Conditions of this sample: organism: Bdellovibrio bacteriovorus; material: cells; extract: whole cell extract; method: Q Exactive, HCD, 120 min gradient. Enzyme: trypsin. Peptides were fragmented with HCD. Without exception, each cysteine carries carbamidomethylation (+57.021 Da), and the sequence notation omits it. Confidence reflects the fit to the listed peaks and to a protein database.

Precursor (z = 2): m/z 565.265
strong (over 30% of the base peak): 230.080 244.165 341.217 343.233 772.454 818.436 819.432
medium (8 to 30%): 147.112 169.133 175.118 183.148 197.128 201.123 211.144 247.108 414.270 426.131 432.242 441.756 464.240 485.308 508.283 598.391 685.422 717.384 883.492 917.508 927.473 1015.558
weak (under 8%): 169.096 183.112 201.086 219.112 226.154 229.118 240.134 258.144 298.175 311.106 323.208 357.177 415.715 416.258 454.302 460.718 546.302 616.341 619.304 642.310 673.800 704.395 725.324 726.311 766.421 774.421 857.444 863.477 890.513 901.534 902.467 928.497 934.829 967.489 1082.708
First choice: YM[+15.9949]DYSLPPK (99%)
Modifications: oxidation on M2 | Matched intensity: 25% | Cleavages seen: 6 of 8 | Observed mass: 1128.515 Da
Peak assignments: 147.112 [y1], 244.165 [y2], 341.217 [y3], 454.302 [y4], 704.395 [y6], 311.106 [b2], 426.131 [b3], 226.154 [y2-H2O], 323.208 [y3-H2O], 247.108 [b2-CH4SO], 298.175 [internal SLP]